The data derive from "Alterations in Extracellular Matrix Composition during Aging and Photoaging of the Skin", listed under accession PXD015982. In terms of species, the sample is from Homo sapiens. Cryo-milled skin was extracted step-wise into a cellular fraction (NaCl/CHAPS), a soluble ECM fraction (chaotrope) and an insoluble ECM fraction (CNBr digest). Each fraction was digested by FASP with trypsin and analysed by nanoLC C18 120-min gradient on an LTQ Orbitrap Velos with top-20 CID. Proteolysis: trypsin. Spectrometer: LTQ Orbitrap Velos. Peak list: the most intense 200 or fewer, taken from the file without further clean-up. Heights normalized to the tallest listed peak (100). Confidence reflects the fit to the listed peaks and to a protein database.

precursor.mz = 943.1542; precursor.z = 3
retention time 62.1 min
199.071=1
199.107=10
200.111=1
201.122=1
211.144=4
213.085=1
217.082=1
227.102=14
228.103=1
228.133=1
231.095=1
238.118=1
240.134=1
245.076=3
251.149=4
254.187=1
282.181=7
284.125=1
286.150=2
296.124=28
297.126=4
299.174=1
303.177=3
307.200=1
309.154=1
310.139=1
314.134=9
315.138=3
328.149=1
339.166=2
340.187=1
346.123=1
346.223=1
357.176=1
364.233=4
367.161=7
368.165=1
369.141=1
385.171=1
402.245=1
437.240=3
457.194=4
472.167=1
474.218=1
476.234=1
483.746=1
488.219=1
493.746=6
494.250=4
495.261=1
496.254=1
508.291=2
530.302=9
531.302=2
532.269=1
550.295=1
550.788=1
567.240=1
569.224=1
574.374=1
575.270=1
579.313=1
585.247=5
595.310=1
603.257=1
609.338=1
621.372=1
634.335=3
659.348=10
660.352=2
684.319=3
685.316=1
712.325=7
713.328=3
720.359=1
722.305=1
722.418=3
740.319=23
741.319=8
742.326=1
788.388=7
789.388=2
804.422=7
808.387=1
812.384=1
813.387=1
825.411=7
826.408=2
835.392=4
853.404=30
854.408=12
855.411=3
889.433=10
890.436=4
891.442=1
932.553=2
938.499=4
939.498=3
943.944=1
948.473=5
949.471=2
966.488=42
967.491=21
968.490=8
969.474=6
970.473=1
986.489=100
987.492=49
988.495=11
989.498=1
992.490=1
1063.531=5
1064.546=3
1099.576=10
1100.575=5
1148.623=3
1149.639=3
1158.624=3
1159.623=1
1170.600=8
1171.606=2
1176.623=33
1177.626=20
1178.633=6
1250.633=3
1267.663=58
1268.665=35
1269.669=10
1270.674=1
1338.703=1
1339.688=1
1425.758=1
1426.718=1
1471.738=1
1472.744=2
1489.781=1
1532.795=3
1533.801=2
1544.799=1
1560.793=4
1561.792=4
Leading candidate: DETSGLHLLPLPESAPALPTEEQVQR (99%)
Mods: none | Elemental formula: C123H199N33O43 | Monoisotopic mass: 2826.4400 Da | Precursor error: +0.3 ppm | Matched intensity: 92% | Bonds covered: 19 of 25 | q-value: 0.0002 | Source protein: Epiplakin (EPPK1, P58107) | Protein positions: 1105-1130 | Taxon: Homo sapiens
Ions assigned: 303.177 is y2, 402.245 is y3, 530.302 is y4, 659.348 is y5, 788.388 is y6, 889.433 is y7, 986.489 is y8, 493.746 is y8++, 1099.576 is y9, 550.295 is y9++, 1170.600 is y10, 1267.663 is y11, 634.335 is y11++, 1338.703 is y12, 245.076 is b2, 346.123 is b3, 603.257 is b6, 740.319 is b7, 853.404 is b8, 966.488 is b9, 483.746 is b9++, 1063.531 is b10, 532.269 is b10++, 1176.623 is b11, 1560.793 is b15, 286.150 is y2-NH3, 969.474 is y8-NH3, 1250.633 is y11-NH3, 472.167 is b5-H2O, 585.247 is b6-H2O, 722.305 is b7-H2O, 835.392 is b8-H2O, 948.473 is b9-H2O, 1158.624 is b11-H2O, 1471.738 is b14-H2O, 217.082 is a2, 575.270 is a6, 712.325 is a7, 825.411 is a8, 938.499 is a9, 1148.623 is a11, 1532.795 is a15, 199.107 is PT internal, 211.144 is LP internal, 213.085 is ET-H2O internal, 227.102 is PE internal, 228.133 is QV internal, 231.095 is ET internal, 240.134 is APA internal, 251.149 is LH internal, 282.181 is PAL internal, 296.124 is PES-H2O internal, 310.139 is PTE-H2O internal, 314.134 is PES internal, 328.149 is PTE internal, 339.166 is EQV-H2O internal, 340.187 is LPE internal, 357.176 is EQV internal, 364.233 is LHL internal, 385.171 is PESA internal, 437.240 is PLPE internal, 457.194 is PTEE internal, 595.310 is PLPESA internal, 684.319 is PTEEQV internal, 200.111 is PT internal M+1, 228.103 is PE internal M+1, 297.126 is PES-H2O internal M+1, 315.138 is PES internal M+1, 494.250 is y8++ M+1, 531.302 is y4 M+1, 660.352 is y5 M+1, 713.328 is a7 M+1, 741.319 is b7 M+1, 742.326 is b7 M+2, 789.388 is y6 M+1, 826.408 is a8 M+1, 854.408 is b8 M+1, 855.411 is b8 M+2, 890.436 is y7 M+1, 891.442 is y7 M+2, 939.498 is a9 M+1, 949.471 is b9-H2O M+1, 967.491 is b9 M+1, 968.490 is b9 M+2, 970.473 is y8-NH3 M+1, 987.492 is y8 M+1, 988.495 is y8 M+2, 989.498 is y8 M+3, 1100.575 is y9 M+1, 1159.623 is b11-H2O M+1, 1171.606 is y10 M+1, 1177.626 is b11 M+1, 1178.633 is b11 M+2, 1268.665 is y11 M+1, 1269.669 is y11 M+2, 1270.674 is y11 M+3, 1472.744 is b14-H2O M+1, 1533.801 is a15 M+1, 1561.792 is b15 M+1